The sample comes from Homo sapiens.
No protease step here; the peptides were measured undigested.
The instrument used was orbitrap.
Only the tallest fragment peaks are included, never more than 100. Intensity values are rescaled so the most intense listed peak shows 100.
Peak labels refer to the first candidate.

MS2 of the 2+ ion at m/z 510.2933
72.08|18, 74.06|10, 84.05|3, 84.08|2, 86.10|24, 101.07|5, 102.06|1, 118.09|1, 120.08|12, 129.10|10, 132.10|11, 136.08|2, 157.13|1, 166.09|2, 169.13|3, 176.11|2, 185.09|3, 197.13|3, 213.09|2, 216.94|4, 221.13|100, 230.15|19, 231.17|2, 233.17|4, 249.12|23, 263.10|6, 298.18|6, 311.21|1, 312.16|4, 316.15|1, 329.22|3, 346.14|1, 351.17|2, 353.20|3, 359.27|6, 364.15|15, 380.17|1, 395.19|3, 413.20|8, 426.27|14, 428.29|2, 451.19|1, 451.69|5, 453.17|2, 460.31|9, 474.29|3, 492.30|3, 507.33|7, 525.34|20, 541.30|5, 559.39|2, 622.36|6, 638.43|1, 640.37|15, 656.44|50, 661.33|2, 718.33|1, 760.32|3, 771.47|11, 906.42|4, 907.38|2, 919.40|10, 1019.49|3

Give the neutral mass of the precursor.
From (m/z − 1.00728) × 2 we get 1018.572 Da.

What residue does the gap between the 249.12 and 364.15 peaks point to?
Spacing 115.03 -> aspartate (D), residue mass 115.03.

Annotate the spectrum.
72.08: immonium V; 74.06: a1; 84.08: immonium K-NH3; 86.10: immonium L/I; 120.08: immonium F; 132.10: y1; 169.13: internal PV-CO; 185.09: internal DP-CO; 197.13: internal PV; 213.09: internal DP; 221.13: a2; 230.15: internal TK; 231.17: y2; 249.12: b2; 263.10: internal FD; 298.18: internal PVT; 311.21: internal VTK-H2O; 312.16: internal DPV; 329.22: internal VTK; 346.14: b3-H2O; 359.27: y3; 364.15: b3; 413.20: internal DPVT; 426.27: internal PVTK; 428.29: internal VTKV; 460.31: y4; 525.34: internal PVTKV; 559.39: y5; 638.43: y6-H2O; 656.44: y6; 661.33: b6; 771.47: y7

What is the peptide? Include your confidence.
{"TFDPVTKVL": "99%"}

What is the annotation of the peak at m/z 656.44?
m/z 656.44 represents y6, namely the last 6 residues (PVTKVL), charge 1+.

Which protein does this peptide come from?
AP-3 complex subunit mu-1 (AP3M1, Q9Y2T2), residues 331 to 339.

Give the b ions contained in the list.
b2, b3 and b6.